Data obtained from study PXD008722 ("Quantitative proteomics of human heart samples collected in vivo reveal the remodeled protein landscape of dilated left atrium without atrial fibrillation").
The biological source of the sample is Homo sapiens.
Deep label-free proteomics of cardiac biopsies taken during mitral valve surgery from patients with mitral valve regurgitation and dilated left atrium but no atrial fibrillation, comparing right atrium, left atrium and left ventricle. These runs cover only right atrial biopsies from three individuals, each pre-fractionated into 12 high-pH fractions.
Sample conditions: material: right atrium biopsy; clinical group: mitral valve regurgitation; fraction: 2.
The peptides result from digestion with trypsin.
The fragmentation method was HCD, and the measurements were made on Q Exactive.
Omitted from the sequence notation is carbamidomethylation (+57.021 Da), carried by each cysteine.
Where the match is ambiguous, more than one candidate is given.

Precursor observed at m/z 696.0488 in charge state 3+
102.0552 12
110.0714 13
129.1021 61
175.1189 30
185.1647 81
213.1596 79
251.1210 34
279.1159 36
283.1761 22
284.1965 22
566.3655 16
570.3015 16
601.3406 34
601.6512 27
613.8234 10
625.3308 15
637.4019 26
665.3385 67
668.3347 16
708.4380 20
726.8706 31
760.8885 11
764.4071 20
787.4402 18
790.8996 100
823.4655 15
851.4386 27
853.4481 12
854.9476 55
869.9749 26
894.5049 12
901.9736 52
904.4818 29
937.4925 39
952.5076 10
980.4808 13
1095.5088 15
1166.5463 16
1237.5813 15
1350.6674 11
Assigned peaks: 102.0552: E immonium | 175.1189: y1 | 185.1647: a2 | 213.1596: b2 | 283.1761: PGK internal | 284.1965: b3 | 566.3655: b6 | 601.3406: y6-CH4SO | 601.6512: y18(3+) | 625.3308: y19(3+) | 665.3385: y6 | 760.8885: y15(2+) | 764.4071: y7 | 787.4402: y8-CH4SO | 851.4386: y8 | 853.4481: y17(2+) | 869.9749: y18-CH4SO(2+) | 901.9736: y18(2+) | 937.4925: y19(2+) | 980.4808: y9 | 1095.5088: y10 | 1166.5463: y11 | 1237.5813: y12 | 1350.6674: y13
Hits: {"IVAPGKGILAADESVGSM(ox)AKR": 0.99}
Chemical formula: C89H156N26O29S; Calculated monoisotopic mass: 2085.1252 Da; Mass error: -0.3 ppm; Matched intensity: 58%; Bonds covered: 13 of 20; From protein: Fructose-bisphosphate aldolase C (ALDOC, P09972); Protein's organism: Homo sapiens; Order not shown by the fragments: I1-V2, G5-K6, G7-I8, G16-K20